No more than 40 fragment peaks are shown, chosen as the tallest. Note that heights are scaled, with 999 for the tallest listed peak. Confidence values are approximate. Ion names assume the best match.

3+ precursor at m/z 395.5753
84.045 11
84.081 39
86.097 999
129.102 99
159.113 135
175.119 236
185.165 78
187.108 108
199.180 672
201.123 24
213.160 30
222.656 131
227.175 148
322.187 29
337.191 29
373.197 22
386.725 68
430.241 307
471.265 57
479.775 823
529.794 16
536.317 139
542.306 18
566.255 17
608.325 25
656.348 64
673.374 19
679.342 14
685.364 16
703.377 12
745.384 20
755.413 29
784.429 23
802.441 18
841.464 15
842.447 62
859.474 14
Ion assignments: 86.10 (immonium L/I) | 159.11 (int. VS-CO) | 175.12 (y1) | 185.17 (int. IV-CO) | 187.11 (int. VS) | 199.18 (a2) | 213.16 (int. IV) | 222.66 (y3^2) | 227.18 (b2) | 337.19 (y5^2) | 386.73 (y6^2) | 430.24 (y7^2) | 471.27 (y8-NH3^2) | 479.78 (y8^2) | 536.32 (y9^2) | 542.31 (y4-NH3) | 656.35 (y5-NH3) | 673.37 (y5) | 755.41 (y6-NH3) | 841.46 (y7-H2O) | 842.45 (y7-NH3) | 859.47 (y7)
Shortlist:
* LIVSVNDLRR | 99%
Chemical formula: C51H93N17O15
Monoisotopic mass: 1183.7037 Da
Precursor mass error: +0.3 ppm
Explained intensity: 92%
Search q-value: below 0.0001
Species: Mus musculus
Neutral mass: 1183.704 Da
Order taken from the database: N6-D7, L8-R9

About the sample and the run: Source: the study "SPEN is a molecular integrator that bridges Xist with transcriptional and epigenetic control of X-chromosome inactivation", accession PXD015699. Species sampled: Mus musculus. Sample conditions: material: nuclear extract; extract: GFP-trap immunoprecipitate. Peptides were generated by digestion with trypsin. Fragment spectra were generated by HCD and measured on Q Exactive HF-X.